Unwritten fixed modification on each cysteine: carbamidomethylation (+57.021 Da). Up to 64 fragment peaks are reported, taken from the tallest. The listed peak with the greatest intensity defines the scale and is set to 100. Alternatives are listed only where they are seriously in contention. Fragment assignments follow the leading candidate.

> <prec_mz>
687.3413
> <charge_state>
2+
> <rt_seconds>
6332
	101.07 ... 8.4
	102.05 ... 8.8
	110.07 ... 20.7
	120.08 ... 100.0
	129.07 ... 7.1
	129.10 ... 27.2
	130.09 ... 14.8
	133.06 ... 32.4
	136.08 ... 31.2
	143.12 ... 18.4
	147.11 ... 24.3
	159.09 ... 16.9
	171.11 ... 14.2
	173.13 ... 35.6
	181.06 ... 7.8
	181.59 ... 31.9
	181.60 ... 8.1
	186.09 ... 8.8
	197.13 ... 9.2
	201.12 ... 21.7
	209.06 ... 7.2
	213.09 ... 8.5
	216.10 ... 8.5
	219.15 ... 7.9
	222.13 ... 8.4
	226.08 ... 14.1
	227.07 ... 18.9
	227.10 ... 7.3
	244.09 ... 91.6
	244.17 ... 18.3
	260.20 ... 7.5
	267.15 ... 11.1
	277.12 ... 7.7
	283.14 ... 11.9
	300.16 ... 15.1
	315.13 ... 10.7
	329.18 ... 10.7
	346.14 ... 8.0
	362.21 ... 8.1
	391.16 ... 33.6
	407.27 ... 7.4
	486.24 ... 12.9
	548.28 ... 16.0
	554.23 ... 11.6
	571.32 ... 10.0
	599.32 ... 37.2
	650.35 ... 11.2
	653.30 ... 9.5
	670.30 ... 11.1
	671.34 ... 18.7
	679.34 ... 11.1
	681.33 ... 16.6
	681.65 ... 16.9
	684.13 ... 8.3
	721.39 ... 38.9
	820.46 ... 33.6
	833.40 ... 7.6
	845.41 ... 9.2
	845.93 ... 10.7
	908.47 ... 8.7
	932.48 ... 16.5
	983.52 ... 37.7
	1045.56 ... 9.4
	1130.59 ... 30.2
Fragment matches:
101.07 → imm Q
102.05 → imm E
120.08 → imm F
129.10 → y_1-18
130.09 → y_1-17
136.08 → imm Y
143.12 → int(VA-28)
147.11 → y_1
171.11 → int(VA)
186.09 → int(AN)
216.10 → a_2
226.08 → b_2-18
227.07 → b_2-17
244.09 → b_2
260.20 → y_2
277.12 → int(EF)
315.13 → int(ANE)
391.16 → b_3
407.27 → y_3
554.23 → b_4
650.35 → y_5
653.30 → b_5
721.39 → y_6
820.46 → y_7
983.52 → y_8
1130.59 → y_9
Top hit: DQFYVANEFLK (almost certain, 99%)
PTMs: none
Elemental formula: C65H92N14O19
Calculated mass: 1372.6663 Da
Precursor error: +1.3 ppm
Backbone bonds with an ion: 8 of 10
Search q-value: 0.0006
Protein: Fibroleukin (FGL2, Q14314)
Precursor neutral mass: 1372.668 Da
Residues whose order the peaks leave open: D1-Q2, N7-E8

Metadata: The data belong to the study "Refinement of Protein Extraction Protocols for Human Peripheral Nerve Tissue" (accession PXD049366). Sample from Homo sapiens. Cleaved with trypsin. The instrument was Orbitrap Eclipse, and the fragmentation method was HCD.